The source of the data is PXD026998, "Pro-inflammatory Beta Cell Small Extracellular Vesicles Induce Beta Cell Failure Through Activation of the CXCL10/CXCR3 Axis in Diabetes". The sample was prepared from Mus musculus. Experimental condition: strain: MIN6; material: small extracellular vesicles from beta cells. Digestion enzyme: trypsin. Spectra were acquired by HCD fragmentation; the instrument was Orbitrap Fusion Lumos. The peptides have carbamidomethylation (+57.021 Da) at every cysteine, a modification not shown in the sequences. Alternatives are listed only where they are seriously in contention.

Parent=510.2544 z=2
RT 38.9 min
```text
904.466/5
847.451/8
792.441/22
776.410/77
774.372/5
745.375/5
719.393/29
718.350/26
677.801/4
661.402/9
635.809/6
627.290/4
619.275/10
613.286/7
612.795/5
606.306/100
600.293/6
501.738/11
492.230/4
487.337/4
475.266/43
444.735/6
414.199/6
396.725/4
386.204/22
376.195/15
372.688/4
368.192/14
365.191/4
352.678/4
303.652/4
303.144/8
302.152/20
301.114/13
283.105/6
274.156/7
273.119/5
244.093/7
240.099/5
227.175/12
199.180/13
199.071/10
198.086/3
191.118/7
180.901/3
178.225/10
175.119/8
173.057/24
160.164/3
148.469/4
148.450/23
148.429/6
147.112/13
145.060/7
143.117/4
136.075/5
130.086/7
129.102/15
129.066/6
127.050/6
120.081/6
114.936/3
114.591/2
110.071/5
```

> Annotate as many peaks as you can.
{"y1": 175.119, "y3": 376.195, "y4": 475.266, "y5": 606.306, "y5^2": 303.652, "y6": 719.393, "y7": 776.410, "y8": 847.451, "y9": 904.466, "b2": 173.057, "b3": 244.093, "b4": 301.114, "b5": 414.199, "b4-H2O": 283.105, "b7-NH3": 627.290, "a2": 145.060, "a4": 273.119, "a5": 386.204, "parent-NH3^2": 501.738, "internal GA": 129.066, "internal GLM": 302.152}

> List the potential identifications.
N[Deamidated]GAGLMVNSR
Confidence: very high

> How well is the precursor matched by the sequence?
Error +7.5 ppm vs. calculated m/z 510.2506.

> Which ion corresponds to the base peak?
mz=606.306; ion=y5; description=the last 5 residues (MVNSR), charge 1+

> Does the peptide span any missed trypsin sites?
No missed cleavages.